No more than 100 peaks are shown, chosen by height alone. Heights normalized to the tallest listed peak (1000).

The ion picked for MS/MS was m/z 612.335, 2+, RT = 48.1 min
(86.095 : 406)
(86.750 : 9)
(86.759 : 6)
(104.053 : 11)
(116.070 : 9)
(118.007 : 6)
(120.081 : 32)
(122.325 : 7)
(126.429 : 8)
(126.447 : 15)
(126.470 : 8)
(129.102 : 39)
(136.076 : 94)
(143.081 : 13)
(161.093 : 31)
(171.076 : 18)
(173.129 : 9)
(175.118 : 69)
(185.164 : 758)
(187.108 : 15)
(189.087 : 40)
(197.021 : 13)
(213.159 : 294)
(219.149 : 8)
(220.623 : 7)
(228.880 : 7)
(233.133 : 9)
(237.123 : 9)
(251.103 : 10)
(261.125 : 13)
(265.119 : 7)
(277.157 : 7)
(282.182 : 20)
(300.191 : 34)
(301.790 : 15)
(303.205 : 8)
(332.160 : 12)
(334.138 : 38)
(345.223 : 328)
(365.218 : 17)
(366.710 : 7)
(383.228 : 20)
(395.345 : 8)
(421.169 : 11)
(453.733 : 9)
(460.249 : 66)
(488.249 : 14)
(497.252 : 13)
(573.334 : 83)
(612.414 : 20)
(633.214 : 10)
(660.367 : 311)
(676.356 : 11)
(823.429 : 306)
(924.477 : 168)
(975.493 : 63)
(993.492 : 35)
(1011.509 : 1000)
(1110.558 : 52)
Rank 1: LVSTYSIDGLR (99%)
Formula: C54H90N14O18
Intensity explained: 89%
Bonds covered: 8 of 10
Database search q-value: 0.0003
Identified fragments: 175.118 -> y1; 345.223 -> y3; 460.249 -> y4; 573.334 -> y5; 660.367 -> y6; 823.429 -> y7; 924.477 -> y8; 1011.509 -> y9; 213.159 -> b2; 300.191 -> b3; 453.733 -> y8-H2O++; 993.492 -> y9-H2O; 497.252 -> y9-H2O++; 282.182 -> b3-H2O; 383.228 -> b4-H2O; 185.164 -> a2; 161.093 -> internal-ST-CO; 171.076 -> internal-ST-H2O; 187.108 -> internal-VS; 189.087 -> internal-ST; 237.123 -> internal-TY-CO; 251.103 -> internal-YS; 265.119 -> internal-TY; 86.095 -> Imm-L/I; 136.076 -> Imm-Y

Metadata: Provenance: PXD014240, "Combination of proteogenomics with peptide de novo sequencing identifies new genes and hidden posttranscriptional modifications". The sample comes from Sordaria macrospora. The sample: strain: R19027 (wild type); genotype: wild type; genome: PRJNA391581; material: mycelium; time: 7 days; medium: BMM liquid medium; method: trypsin digestion, pH 8. Cleaved with trypsin.